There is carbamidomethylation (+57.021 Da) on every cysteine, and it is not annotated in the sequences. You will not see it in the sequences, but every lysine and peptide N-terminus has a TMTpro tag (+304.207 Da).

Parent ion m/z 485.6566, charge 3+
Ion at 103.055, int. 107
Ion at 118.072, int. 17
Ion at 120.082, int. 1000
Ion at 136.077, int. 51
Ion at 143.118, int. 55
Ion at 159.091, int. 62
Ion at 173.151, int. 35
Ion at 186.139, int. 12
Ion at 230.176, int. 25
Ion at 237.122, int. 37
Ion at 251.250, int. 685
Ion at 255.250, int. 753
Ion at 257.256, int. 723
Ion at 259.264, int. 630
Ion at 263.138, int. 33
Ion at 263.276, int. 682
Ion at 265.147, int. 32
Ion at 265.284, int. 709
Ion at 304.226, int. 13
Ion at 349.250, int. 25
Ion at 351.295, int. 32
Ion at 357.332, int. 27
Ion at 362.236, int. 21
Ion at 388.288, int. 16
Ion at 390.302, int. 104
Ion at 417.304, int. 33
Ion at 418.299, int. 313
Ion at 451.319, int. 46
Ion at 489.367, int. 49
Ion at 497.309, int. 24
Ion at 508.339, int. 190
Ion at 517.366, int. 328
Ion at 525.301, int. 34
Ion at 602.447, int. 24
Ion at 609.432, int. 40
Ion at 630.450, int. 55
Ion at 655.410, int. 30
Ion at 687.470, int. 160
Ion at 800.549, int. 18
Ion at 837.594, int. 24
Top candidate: IVIGLFGK, confident, 99%
Modifications: only the fixed ones
Molecular formula: C58[13C]14H121N11[15N]4O15
Mass error: -2.6 ppm
Share of listed intensity explained: 32%
Peak annotations:
451.319  y1
508.339  y2
655.410  y3
418.299  b1
517.366  b2
630.450  b3
687.470  b4
800.549  b5
390.302  a1
489.367  a2
602.447  a3
120.082  Imm-F

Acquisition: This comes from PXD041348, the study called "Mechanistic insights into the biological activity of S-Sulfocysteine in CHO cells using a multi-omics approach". Sampled organism(s): Cricetulus griseus. Conditions of this sample: run type: fraction series; strain: CHO-K1 GS; material: cells; extract: tryptic peptides, high pH reversed-phase fraction; fraction: fraction 4. The protein sample was treated with trypsin for digestion. Spectra were acquired on timsTOF Pro.